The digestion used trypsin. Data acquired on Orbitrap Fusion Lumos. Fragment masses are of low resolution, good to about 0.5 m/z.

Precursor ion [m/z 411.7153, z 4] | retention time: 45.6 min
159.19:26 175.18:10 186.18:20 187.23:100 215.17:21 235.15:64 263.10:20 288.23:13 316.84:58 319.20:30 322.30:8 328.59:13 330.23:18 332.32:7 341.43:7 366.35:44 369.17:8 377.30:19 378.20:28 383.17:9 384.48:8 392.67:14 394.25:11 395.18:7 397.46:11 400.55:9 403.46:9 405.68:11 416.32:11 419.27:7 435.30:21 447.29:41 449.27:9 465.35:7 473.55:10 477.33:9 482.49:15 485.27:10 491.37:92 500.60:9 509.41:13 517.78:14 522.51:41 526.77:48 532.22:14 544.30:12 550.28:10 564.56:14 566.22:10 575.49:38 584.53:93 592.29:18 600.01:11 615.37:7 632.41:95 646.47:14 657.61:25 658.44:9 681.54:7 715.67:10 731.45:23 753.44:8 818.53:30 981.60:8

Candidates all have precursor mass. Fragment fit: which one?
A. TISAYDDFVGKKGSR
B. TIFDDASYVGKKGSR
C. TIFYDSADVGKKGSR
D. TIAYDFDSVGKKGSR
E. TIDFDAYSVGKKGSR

The answer is E. Tally of matched b and y ions: 13 for A, 17 for B, 12 for C, 15 for D and 20 for E.

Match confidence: 99%
Peak annotations: 187.23 a2+, 632.41 y6+, 584.53 y11++, 491.37 y9++, 316.84 y6++, 526.77 y10++, 366.35 y7++, 447.29 y4+, 575.49 y5+, 818.53 y8+, 319.20 y3+, 731.45 y7+, 215.17 b2+, 330.23 b3+, 592.29 b5+, 288.23 y5++, 175.18 y1+, 715.67 y13++, 449.27 a4+, 477.33 b4+ or y13+++, 981.60 y9+, 615.37 y6-NH3+, 332.32 b6++